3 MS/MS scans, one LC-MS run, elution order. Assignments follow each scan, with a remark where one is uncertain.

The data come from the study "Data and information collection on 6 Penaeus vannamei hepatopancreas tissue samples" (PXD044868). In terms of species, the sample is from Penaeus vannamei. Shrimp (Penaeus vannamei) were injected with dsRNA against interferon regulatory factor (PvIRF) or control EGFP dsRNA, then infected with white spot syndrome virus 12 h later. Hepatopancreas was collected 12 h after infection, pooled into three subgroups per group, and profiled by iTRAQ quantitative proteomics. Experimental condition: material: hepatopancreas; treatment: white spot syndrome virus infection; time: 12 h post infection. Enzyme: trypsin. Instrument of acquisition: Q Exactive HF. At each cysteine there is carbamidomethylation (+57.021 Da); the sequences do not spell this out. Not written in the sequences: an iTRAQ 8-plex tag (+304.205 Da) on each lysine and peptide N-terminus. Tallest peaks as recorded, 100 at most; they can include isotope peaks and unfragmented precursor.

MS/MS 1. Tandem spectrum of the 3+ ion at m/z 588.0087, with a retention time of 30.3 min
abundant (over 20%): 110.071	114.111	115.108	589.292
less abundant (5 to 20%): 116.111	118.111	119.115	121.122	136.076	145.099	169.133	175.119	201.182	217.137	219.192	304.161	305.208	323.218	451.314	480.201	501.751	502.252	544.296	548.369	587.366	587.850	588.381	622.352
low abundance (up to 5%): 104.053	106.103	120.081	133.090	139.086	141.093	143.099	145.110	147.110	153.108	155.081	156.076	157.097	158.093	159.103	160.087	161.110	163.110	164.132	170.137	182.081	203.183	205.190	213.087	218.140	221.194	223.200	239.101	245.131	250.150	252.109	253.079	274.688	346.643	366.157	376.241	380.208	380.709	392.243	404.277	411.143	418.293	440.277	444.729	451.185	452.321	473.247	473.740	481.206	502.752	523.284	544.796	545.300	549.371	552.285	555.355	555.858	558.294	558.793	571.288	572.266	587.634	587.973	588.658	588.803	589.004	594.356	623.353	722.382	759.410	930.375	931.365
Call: SMVHEGGLVPK 0.99
Peak annotations:
| m/z | ion |
|---|---|
| 451.314 | y1 +K |
| 548.369 | y2 +P |
| 274.688 | y2^2 |
| 392.243 | b1 +S |
| 523.284 | b2 +M |
| 622.352 | b3 +V |
| 759.410 | b4 +H |
| 380.208 | b4^2 |
| 444.729 | b5^2 +E |
| 501.751 | b7^2 +GG |
| 558.294 | b8^2 +L |
| 594.356 | a3 |
| 104.053 | M immonium |
| 110.071 | H immonium |
| 114.111 | reporter ion |
| 115.108 | reporter ion |
| 116.111 | reporter ion |
| 118.111 | reporter ion |
| 119.115 | reporter ion |
| 121.122 | reporter ion |
| 380.709 | b4^2 13C |
| 452.321 | y1 13C |
| 502.252 | b7^2 13C |
| 502.752 | b7^2 13C2 |
| 549.371 | y2 13C |
| 558.793 | b8^2 13C |
| 623.353 | b3 13C |

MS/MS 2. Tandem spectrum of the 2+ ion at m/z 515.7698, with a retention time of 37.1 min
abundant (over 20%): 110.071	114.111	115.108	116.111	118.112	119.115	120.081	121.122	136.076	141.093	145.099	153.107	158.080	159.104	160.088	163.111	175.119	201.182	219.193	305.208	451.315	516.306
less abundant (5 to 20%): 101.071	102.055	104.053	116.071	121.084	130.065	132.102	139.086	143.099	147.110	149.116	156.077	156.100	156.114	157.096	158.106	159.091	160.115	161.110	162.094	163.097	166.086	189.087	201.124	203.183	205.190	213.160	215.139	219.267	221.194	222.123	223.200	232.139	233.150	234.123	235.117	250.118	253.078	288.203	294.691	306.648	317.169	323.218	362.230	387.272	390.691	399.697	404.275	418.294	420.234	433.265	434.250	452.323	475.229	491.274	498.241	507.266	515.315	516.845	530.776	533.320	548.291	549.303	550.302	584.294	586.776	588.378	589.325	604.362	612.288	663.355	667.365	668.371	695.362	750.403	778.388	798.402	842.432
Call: no reliable match

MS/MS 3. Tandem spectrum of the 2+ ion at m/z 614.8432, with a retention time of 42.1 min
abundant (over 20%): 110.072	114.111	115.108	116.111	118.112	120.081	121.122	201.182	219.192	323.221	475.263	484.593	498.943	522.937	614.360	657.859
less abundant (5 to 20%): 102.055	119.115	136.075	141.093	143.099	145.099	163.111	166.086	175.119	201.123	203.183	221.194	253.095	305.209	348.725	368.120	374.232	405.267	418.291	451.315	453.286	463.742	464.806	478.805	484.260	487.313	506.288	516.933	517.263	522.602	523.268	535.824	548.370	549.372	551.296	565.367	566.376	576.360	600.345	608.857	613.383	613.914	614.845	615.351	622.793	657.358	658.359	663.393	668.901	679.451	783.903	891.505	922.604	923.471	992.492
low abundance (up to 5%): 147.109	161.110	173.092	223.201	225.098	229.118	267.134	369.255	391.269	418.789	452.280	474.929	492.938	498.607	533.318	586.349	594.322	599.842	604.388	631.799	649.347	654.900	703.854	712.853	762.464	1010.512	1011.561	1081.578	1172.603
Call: unknown